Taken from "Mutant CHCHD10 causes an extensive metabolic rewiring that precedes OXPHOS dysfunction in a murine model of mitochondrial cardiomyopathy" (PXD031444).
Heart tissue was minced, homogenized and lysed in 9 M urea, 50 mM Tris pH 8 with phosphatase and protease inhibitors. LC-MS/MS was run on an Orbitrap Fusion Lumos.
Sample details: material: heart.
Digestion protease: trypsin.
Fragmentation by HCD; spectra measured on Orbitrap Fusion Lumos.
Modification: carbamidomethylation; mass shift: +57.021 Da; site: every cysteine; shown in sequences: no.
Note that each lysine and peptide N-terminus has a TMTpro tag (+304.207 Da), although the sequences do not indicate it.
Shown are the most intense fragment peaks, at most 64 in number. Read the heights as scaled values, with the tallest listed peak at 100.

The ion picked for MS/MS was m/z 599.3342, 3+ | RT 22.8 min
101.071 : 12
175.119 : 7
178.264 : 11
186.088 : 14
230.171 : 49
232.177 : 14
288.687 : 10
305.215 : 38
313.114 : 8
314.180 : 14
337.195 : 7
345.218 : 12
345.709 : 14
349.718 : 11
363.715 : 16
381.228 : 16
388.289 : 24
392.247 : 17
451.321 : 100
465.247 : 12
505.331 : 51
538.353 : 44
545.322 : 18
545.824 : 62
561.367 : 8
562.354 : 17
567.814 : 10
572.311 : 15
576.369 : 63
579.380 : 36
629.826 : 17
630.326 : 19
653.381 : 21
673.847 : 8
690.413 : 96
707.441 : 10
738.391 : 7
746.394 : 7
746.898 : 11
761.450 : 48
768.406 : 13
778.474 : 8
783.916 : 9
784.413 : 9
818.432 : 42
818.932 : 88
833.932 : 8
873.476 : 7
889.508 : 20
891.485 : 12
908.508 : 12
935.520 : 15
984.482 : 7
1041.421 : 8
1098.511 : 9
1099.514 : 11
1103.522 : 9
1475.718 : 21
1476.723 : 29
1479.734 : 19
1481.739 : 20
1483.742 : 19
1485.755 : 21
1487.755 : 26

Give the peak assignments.
mz,ion
305.215,cleaved tag
451.321,y1
465.247,b1
538.353,y2
572.311,b4(2+)
629.826,b5(2+)
630.326,b5(2+)+i
653.381,y3
768.406,y4

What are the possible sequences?
CMKDDSK (firm, 98%)

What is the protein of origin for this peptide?
Troponin C, slow skeletal and cardiac muscles (Tnnc1, P19123), residues 84 to 90.